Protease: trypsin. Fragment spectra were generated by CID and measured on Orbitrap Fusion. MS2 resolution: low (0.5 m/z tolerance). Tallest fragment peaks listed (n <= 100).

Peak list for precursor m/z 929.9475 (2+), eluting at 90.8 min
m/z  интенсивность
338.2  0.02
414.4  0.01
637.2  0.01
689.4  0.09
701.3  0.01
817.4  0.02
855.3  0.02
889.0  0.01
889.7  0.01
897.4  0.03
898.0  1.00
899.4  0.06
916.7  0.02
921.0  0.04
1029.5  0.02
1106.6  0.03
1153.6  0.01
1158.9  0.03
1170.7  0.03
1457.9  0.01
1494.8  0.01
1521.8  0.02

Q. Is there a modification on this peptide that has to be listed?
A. Reportable modification: yes; a TMT 6/10/11-plex tag on the N-terminus, carbamidomethylation on C3 and oxidation on M9.

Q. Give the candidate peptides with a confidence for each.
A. (tmt)-ALC(cam)DQVIEM(ox)SEYR, 0.99

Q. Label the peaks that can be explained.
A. y2 +YR at 338.2 | y5 +M(ox)SE at 701.3 | y9 at 1170.7 | b2 +(tmt)-AL at 414.4 | b4 +C(cam)D at 689.4 | b5 +Q at 817.4 | b6 +V at 916.7 | b7 +I at 1029.5 | b8 +E at 1158.9 | b11 +M(ox)SE at 1521.8 | b6-NH3 at 899.4 | p-H2O^2 at 921.0

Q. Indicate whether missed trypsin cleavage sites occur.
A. None present.

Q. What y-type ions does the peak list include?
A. y2, y5 and y9.

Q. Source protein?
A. Nucleolar protein 58 (PAPYR_4660, A0ABQ8URK7), residues 250 to 262.

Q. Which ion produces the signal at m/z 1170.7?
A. At m/z 1170.7 the ion is y9, which denotes the last 9 residues (QVIEMSEYR), charge 1+.